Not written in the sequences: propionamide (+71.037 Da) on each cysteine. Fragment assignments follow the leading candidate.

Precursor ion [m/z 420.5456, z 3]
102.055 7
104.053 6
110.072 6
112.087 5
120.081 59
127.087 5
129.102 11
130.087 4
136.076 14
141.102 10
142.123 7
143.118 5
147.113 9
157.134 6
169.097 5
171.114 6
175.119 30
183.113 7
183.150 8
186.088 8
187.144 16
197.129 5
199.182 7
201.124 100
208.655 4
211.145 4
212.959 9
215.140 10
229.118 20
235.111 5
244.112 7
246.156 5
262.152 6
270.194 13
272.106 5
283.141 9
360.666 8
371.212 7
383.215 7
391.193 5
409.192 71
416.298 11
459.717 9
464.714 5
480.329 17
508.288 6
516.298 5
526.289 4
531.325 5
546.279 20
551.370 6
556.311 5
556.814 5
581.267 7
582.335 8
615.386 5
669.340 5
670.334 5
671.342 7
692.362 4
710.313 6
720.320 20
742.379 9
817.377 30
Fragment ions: 175.119 is y1; 246.156 is y2; 383.215 is y3; 546.279 is y4; 720.320 is y5; 360.666 is y5++; 817.377 is y6; 409.192 is y6++; 459.717 is y7++; 229.118 is b2; 201.124 is a2; 187.144 is internal LT-CO; 197.129 is internal LT-H2O; 215.140 is internal LT; 244.112 is internal PC-CO; 272.106 is internal PC; 110.072 is imm H; 112.087 is imm R-NH3; 136.076 is imm Y
What it could be:
* DLLTPCYHAR, probability 99%
Mods: only the fixed ones
Error: +1.7 ppm
Bond coverage: 8 of 9

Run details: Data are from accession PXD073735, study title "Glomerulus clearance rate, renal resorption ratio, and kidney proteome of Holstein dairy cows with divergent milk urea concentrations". The analysed material came from Bos taurus. Sample details: strain: German Holstein; material: kidney cortex and medulla; medium: total mixed ration, 15% crude protein. For digestion, trypsin was used. Measured on Q Exactive HF.